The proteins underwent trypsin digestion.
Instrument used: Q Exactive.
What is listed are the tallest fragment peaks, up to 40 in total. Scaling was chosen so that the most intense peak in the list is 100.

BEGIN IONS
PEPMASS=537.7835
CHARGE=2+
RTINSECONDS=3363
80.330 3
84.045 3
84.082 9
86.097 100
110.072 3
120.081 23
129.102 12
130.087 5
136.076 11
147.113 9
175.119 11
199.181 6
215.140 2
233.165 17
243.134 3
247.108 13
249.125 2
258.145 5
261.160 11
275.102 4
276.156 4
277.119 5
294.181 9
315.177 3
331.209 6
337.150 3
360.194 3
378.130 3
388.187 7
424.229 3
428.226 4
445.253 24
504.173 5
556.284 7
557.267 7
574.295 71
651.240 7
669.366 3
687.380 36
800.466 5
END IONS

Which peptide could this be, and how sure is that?
(pyro)-QYLIENGVR
Match confidence: 0.99

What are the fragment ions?
86.097: imm(L/I); 574.295: y5; 687.380: y6; 445.253: y4; 247.108: a2; 175.119: y1; 136.076: imm(Y); 388.187: b3; 557.267: y5-NH3; 556.284: y5-H2O; 331.209: y3; 800.466: y7; 428.226: y4-NH3; 275.102: b2; 84.045: a1; 360.194: a3; 669.366: y6-H2O; 243.134: internal IE; 215.140: internal IE-CO